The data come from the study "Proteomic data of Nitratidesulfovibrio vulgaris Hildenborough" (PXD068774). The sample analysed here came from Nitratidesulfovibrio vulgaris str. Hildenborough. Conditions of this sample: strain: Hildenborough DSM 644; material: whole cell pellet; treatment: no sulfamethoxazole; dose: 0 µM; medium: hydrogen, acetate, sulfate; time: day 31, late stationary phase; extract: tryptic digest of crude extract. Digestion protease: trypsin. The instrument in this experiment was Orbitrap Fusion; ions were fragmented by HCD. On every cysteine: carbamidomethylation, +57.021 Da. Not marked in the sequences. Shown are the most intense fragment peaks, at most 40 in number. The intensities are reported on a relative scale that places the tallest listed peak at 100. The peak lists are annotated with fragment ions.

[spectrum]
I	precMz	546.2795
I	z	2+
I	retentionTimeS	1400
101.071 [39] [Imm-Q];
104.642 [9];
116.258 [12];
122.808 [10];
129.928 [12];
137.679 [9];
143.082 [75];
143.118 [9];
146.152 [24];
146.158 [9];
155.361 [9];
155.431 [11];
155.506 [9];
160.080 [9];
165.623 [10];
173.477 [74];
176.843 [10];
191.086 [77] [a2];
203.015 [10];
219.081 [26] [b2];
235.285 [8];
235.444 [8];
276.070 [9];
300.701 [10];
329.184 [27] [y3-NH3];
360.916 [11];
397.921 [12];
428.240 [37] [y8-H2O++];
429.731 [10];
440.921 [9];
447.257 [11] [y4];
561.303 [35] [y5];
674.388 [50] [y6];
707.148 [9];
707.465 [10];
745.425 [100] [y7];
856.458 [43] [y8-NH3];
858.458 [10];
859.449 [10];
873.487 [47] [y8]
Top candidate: SMQALNTQAK
Match confidence: 0.99
PTMs: none | Molecular formula: C44H78N14O16S | Bonds covered: 5 of 9 | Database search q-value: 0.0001 | Taxon: Nitratidesulfovibrio vulgaris | Order not fixed by the main ion series: S1-M2, T7-K10